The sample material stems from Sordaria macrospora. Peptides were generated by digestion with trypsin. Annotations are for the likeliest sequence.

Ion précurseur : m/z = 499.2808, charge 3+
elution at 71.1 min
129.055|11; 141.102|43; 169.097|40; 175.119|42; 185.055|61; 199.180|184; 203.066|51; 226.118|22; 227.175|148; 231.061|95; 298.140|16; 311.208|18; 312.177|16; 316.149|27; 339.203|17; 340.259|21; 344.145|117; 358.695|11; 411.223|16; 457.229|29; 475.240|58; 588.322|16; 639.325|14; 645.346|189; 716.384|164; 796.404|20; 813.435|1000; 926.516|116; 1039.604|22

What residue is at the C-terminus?
Arginine (R).

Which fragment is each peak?
m/z 175.119: y1 +R
m/z 312.177: y2 +H
m/z 475.240: y3 +Y
m/z 588.322: y4 +I
m/z 645.346: y5 +G
m/z 716.384: y6 +A
m/z 358.695: y6++
m/z 813.435: y7 +P
m/z 926.516: y8 +L
m/z 1039.604: y9 +I
m/z 231.061: b2 +DD
m/z 344.145: b3 +L
m/z 457.229: b4 +I
m/z 796.404: y7-NH3
m/z 203.066: a2
m/z 316.149: a3
m/z 141.102: internal PA-CO
m/z 169.097: internal PA
m/z 199.180: internal LI-CO
m/z 226.118: internal PAG
m/z 227.175: internal LI
m/z 339.203: internal LPAG
m/z 340.259: internal LII
m/z 639.325: internal PAGIYH

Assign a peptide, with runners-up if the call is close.
DDLIILPAGIYHR (confidence 99%)